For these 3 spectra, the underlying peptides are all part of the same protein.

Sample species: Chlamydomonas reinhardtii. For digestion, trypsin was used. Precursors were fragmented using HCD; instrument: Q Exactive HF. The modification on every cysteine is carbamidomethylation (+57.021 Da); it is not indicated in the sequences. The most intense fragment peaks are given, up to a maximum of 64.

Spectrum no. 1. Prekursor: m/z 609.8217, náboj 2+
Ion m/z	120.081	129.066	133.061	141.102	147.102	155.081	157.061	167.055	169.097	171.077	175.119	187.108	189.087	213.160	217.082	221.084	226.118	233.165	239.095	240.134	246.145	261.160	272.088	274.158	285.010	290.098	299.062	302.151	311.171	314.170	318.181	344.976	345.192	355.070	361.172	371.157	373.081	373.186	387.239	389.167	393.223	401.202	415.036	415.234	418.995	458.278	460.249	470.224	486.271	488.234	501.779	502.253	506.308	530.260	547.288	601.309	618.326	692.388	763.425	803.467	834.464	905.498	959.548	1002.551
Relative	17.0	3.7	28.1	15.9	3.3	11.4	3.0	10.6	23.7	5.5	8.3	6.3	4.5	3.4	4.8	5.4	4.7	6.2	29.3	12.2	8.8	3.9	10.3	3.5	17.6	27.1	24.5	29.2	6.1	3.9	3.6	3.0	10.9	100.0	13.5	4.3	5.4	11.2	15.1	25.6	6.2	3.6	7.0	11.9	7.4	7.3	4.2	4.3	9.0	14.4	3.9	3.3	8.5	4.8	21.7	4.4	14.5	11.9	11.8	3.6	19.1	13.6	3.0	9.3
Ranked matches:
1) TDPAAAWLAFR, 0.90
Explained peaks:
175.119 → y_1+
393.223 → y_3+
506.308 → y_4+
692.388 → y_5+
763.425 → y_6+
834.464 → y_7+
905.498 → y_8+
1002.551 → y_9+
501.779 → y_9++
217.082 → b_2+
189.087 → a_2+
601.309 → parent-NH3++
120.081 → imm. F

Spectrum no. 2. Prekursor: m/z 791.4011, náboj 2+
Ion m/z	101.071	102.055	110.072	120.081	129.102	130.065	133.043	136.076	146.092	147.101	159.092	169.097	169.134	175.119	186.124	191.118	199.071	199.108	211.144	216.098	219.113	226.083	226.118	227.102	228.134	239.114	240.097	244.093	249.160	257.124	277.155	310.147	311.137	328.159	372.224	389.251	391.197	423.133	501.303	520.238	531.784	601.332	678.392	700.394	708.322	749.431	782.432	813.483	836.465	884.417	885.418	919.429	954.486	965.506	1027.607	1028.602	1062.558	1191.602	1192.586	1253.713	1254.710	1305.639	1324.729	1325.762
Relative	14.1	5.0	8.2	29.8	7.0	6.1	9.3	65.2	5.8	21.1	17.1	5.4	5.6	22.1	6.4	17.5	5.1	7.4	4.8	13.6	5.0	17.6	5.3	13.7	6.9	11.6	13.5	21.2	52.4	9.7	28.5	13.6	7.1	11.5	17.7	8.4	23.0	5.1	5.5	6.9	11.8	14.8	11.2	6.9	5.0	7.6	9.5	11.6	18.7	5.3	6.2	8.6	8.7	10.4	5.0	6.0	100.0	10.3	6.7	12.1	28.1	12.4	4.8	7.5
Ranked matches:
1) YLNEPESATAFLAR, 0.99
Explained peaks:
175.119 → y_1+
678.392 → y_6+
749.431 → y_7+
836.465 → y_8+
965.506 → y_9+
1062.558 → y_10+
531.784 → y_10++
1191.602 → y_11+
1305.639 → y_12+
277.155 → b_2+
391.197 → b_3+
520.238 → b_4+
249.160 → a_2+
191.118 → internal AF-CO
199.108 → internal EP-CO
216.098 → internal NE-CO
219.113 → internal AF
226.083 → internal NE-H2O
227.102 → internal EP
228.134 → internal LN
244.093 → internal NE
102.055 → imm. E
120.081 → imm. F
136.076 → imm. Y
Looks chimeric with: QQAPETIIVPDTLR (2+), giving b_2+ 257.124, b_3+ 328.159, y_3+ 389.251, y_5+ 601.332, y_6+ 700.394, y_7+ 813.483, y_11+ 1253.713

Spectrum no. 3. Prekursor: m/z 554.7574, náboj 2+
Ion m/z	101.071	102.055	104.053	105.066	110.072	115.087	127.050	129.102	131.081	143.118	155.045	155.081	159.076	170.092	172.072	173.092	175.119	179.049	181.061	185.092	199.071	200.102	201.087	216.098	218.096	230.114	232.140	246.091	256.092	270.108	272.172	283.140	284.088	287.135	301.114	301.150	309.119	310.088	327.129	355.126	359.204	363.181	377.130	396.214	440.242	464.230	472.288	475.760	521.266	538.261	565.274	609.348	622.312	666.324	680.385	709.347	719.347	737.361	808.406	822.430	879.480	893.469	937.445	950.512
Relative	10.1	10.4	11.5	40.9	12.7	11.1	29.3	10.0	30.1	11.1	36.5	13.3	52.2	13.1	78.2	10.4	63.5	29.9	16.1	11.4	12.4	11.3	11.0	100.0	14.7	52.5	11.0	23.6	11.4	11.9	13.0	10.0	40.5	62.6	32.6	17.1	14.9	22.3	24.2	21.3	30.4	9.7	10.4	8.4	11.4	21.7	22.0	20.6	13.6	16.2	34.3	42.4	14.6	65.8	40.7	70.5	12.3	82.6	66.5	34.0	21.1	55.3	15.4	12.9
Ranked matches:
1) GNEAATTTMGR, 0.99
Explained peaks:
175.119 → y_1+
232.140 → y_2+
363.181 → y_3+
464.230 → y_4+
565.274 → y_5+
283.140 → y_5++
666.324 → y_6+
737.361 → y_7+
937.445 → y_9+
172.072 → b_2+
301.114 → b_3+
719.347 → y_7-H2O+
155.045 → b_2-NH3+
284.088 → b_3-NH3+
355.126 → b_4-NH3+
102.055 → imm. E
104.053 → imm. M
Looks chimeric with: SQAISTSTGTR (2+), giving b_2+ 216.098, b_3+ 287.135, y_5+ 521.266, y_6+ 622.312, y_7+ 709.347, y_8+ 822.430, y_9+ 893.469

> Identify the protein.
EF-hand domain-containing protein (CHLRE_09g399215v5, A0A2K3DEV8).

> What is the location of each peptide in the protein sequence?
GNEAATTTMGR (166-176), YLNEPESATAFLAR (770-783), TDPAAAWLAFR (1059-1069).

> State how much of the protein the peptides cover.
Together they cover 36 out of 1356 residues (3%).